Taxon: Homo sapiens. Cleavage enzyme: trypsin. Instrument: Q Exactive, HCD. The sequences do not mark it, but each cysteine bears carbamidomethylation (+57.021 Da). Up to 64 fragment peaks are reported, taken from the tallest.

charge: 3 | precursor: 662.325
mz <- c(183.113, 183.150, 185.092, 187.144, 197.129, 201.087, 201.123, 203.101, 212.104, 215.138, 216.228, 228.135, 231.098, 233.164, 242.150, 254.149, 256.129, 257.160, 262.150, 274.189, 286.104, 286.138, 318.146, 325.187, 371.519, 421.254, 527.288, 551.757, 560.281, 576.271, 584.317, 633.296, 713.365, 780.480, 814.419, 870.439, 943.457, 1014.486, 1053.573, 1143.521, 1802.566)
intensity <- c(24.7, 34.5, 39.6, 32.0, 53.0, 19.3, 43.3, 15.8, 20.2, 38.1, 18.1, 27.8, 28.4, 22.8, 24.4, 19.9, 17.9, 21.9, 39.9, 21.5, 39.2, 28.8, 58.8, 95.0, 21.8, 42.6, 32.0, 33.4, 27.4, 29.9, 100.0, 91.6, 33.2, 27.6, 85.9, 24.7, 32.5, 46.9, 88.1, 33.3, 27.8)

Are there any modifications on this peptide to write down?
Nope.

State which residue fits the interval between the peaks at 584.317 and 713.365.
The residue matching the gap of 129.048 is glutamate (E), residue mass 129.043.

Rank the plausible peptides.
SSEPVQLTEAETEYFVR
ID confidence: 99%
Lower-ranked matches: none in contention

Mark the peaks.
  257.160 y2-NH3
  274.189 y2
  286.104 b3-H2O
  325.187 int(PVQ)
  421.254 y3
  584.317 y4
  713.365 y5
  814.419 y6
  943.457 y7
  1014.486 y8
  1143.521 y9